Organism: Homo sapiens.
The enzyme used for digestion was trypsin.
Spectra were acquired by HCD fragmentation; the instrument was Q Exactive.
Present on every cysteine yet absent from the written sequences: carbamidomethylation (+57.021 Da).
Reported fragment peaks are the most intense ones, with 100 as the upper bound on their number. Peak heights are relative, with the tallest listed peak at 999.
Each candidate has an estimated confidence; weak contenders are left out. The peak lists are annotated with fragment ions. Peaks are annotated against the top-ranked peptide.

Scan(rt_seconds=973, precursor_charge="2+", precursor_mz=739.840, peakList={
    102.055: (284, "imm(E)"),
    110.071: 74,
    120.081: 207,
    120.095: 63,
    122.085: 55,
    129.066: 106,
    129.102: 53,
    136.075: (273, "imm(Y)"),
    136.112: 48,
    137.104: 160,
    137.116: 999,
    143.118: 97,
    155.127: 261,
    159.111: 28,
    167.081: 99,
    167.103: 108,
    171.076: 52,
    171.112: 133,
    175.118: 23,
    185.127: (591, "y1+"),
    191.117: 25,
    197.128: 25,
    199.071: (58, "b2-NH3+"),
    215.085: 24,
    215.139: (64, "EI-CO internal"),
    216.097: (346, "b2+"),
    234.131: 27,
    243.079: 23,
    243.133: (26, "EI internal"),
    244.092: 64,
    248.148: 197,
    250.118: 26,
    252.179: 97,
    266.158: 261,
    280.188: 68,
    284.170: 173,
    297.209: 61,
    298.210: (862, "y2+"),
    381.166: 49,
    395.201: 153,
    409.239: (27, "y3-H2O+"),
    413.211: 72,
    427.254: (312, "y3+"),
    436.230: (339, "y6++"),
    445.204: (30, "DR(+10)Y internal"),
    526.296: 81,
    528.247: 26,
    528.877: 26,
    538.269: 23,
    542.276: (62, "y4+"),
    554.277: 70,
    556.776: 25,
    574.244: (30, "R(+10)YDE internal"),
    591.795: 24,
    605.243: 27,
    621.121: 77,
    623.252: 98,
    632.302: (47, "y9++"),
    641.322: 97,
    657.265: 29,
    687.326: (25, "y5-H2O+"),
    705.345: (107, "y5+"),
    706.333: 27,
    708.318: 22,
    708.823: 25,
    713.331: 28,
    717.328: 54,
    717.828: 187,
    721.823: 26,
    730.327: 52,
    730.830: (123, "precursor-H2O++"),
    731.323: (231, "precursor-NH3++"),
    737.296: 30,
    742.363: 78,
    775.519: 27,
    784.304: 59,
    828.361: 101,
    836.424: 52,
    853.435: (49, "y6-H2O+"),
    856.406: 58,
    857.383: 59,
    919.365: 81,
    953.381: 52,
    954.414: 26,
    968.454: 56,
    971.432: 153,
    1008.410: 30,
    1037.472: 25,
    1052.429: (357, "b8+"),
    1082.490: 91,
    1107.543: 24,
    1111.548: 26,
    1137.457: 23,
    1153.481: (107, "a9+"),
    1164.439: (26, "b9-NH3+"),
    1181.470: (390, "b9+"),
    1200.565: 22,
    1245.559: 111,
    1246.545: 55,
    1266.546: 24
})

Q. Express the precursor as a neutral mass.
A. First m/z − 1.00728, then × 2: 1477.665 Da.

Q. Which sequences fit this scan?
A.
1. TNYNDR(+10)YDEIR(+10) - 99%

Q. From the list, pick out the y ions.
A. y1, y2, y3, y4, y5, y6 and y9.

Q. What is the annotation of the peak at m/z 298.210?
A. m/z 298.210: y2+, the last 2 residues (IR), charge 1+.

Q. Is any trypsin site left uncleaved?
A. Count: 0.

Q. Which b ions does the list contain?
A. b2, b8 and b9.